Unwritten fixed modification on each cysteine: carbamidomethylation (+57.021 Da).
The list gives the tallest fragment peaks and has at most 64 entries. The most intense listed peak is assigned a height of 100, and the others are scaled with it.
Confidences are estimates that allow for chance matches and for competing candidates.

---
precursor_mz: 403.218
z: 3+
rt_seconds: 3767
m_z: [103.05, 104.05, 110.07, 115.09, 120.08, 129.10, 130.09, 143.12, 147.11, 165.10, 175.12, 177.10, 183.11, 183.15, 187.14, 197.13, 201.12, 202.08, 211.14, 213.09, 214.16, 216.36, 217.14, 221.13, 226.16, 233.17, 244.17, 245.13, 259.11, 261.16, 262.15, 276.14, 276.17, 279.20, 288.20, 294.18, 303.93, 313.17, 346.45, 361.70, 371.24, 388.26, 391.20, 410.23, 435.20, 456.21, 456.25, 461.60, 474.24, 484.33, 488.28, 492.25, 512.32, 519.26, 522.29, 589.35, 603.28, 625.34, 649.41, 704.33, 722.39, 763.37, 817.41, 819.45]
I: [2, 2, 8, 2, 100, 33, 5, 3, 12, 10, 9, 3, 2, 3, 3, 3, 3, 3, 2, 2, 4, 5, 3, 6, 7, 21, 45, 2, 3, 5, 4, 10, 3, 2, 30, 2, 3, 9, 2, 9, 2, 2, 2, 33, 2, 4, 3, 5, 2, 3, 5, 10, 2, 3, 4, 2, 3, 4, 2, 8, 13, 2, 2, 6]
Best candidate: FLTFKDPDPK (good, 90%)
Modified residues: none | Elemental formula: C58H86N12O16 | Calculated mass: 1206.6285 Da | Share of listed intensity explained: 48% | Bond coverage: 3 of 9 | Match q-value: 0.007 | Protein match: Large ribosomal subunit protein mL39 (Mrpl39, Q9JKF7) | Residues whose order the peaks leave open: F1-L2, T3-D8
Explained peaks: 120.08 = immonium F, 129.10 = y1-H2O, 130.09 = y1-NH3, 147.11 = y1, 226.16 = y2-H2O, 233.17 = a2, 244.17 = y2, 261.16 = b2, 391.20 = internal-FKD, 456.21 = internal-KDPD, 492.25 = internal-TFKD
Another precursor seems to contribute: FQIPPHAELR/3 at m/z 403.22, with 175.12 = y1, 276.14 = b2, 288.20 = y2, 488.28 = y4, 625.34 = y5, 722.39 = y6, 819.45 = y7

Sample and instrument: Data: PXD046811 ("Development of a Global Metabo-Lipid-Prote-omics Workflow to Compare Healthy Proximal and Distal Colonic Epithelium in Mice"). Organism: Mus musculus. Sample details: genotype: wild type; health: healthy. Peptides were generated by digestion with trypsin. Run on Q Exactive HF-X, fragmented with HCD.